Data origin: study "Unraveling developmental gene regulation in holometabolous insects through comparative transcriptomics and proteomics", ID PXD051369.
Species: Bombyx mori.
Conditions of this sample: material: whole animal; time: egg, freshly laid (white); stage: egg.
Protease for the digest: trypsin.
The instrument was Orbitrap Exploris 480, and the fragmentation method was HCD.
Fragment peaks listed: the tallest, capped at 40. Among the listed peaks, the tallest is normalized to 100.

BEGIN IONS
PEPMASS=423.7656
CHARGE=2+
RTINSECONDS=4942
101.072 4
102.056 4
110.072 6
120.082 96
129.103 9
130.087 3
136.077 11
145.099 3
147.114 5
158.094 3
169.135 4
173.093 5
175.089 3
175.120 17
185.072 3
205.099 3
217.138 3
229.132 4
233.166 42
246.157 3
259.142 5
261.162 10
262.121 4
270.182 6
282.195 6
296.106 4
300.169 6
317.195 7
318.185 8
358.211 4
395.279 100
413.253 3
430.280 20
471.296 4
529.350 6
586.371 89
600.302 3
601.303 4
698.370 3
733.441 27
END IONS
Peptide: LFGVLAAR
Estimated probability: 99%
Modifications: none; Theoretical neutral mass: 845.5123 Da; Precursor error: +5.1 ppm; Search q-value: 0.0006; From protein: Maestro heat-like repeat-containing protein family member 1 (A0A8R2LUN3); Position in protein: 1469-1476; Precursor neutral mass: 845.517 Da; Order taken from the database: none
Matched peaks:
m/z 175.120: y1
m/z 246.157: y2
m/z 317.195: y3
m/z 430.280: y4
m/z 529.350: y5
m/z 586.371: y6
m/z 733.441: y7
m/z 261.162: b2
m/z 318.185: b3
m/z 158.094: y1-17
m/z 229.132: y2-17
m/z 413.253: y4-17
m/z 300.169: b3-18
m/z 233.166: a2
m/z 205.099: internal FG
m/z 270.182: internal GVL
m/z 120.082: imm F